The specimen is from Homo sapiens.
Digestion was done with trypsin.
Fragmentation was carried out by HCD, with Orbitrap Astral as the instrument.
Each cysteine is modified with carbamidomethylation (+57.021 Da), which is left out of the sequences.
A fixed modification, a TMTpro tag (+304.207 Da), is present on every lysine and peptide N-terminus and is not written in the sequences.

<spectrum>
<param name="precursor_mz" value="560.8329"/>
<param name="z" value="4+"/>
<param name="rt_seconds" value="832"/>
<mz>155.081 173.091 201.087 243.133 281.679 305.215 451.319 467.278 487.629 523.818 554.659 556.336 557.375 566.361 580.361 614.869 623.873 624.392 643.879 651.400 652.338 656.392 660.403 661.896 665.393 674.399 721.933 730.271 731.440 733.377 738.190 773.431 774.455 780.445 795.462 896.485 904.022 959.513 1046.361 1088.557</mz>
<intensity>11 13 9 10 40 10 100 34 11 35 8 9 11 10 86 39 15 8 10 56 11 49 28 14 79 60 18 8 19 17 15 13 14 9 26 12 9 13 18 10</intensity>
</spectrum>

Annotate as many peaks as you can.
* 173.091 = EA-CO internal
* 201.087 = EA internal
* 243.133 = LE internal
* 281.679 = y2-H2O++
* 305.215 = intact tag
* 451.319 = y1
* 467.278 = b5++
* 523.818 = b6++
* 556.336 = prec-H2O++++
* 557.375 = b2-NH3
* 580.361 = y2
* 614.869 = b8-H2O++
* 623.873 = b8++
* 651.400 = y3
* 665.393 = b9-H2O++
* 674.399 = b9++
* 721.933 = b10-H2O++
* 780.445 = y4
* 795.462 = b11++

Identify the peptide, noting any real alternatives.
RIPFDLLSTLEAEK 99%

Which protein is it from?
Rho GTPase-activating protein 5 (ARHGAP5, Q13017), residues 399 to 412.

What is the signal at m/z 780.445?
The peak at m/z 780.445 comes from y4, that is, the last 4 residues (EAEK), charge 1+.

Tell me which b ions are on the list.
b5, b6, b8, b9 and b11.

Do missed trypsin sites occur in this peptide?
The sequence shows 1: after R1.